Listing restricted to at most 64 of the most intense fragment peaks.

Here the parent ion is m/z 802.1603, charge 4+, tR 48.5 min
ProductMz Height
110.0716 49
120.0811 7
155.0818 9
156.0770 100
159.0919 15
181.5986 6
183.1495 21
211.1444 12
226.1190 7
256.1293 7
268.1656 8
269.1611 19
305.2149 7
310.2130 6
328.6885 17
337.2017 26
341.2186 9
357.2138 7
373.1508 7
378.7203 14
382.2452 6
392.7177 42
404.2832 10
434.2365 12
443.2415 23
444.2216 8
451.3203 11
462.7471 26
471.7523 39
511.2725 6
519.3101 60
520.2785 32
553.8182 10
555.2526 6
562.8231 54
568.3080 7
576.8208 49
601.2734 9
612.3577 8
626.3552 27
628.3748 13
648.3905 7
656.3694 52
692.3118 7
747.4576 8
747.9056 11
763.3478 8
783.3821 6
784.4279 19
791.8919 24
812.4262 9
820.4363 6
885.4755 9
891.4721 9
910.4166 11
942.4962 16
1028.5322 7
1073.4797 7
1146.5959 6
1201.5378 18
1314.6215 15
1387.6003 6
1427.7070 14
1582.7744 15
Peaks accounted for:
  156.0770 y1
  519.3101 b2
  656.3694 b3
  576.8208 b8++
  110.0716 imm. H
  392.7177 b4++
  471.7523 b6++
  520.2785 b7++
  626.3552 b9++
  462.7471 b6-H2O++
  791.8919 y14++
  443.2415 b5++
  183.1495 internal-PI-CO
  784.4279 b4
  269.1611 y2
  328.6885 b3++
  942.4962 b6
  1582.7744 y14
  159.0919 imm. W
  628.3748 a3
  434.2365 b5-H2O++
  211.1444 internal-PI
  747.9056 b11++
  404.2832 b1
  891.4721 y7
  155.0818 internal-GP
  885.4755 b5
  812.4262 b12++
  268.1656 internal-GPI
  305.2149 cleaved tag
  256.1293 internal-TGP
  373.1508 internal-WGE
  568.3080 b8-NH3++
  1028.5322 y8
  120.0811 imm. F
  820.4363 y6
  555.2526 internal-PGTNGQ
  783.3821 y14-NH3++
  310.2130 internal-PIV
  382.2452 y3
  511.2725 b7-H2O++
Best hit: [TMTpro]-VDHQTGPIVWGEPGTNGQHAFYQLIH (confidence 99%)
Mods: a TMTpro tag on the N-terminus; Molecular formula: C140[13C]7H214N38[15N]2O41; Calculated mass: 3204.6066 Da; Intensity explained: 75%; Backbone bonds with an ion: 17 of 25; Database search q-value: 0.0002; Protein: Glucose-6-phosphate isomerase (Gpi, P06745); Residues: 371-396; Termini: one end was not made by the enzyme

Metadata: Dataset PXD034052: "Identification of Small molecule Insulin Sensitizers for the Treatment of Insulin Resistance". Organism of origin: Mus musculus. The study develops a luminescence-based high-throughput assay for GLUT4 translocation and identifies a small-molecule insulin sensitizer that acts through Unc119 proteins, independently of PPAR. Proteomics samples were TMTpro 16-plex labelled, pooled and fractionated, so each run holds a mix of conditions. Reduction, alkylation, SP3 cleanup, trypsin/Lys-C digestion, TMTpro-16plex labelling, pooling, basic pH reverse-phase fractionation (24 fractions, 12 analysed), stage-tip desalting, LC-MS/MS on Orbitrap Eclipse. Recorded for this sample: multiplex: pooled TMTpro-16plex channels of mixed experimental conditions. Enzyme used for proteolysis: trypsin. Recorded with HCD fragmentation (instrument: Orbitrap Eclipse).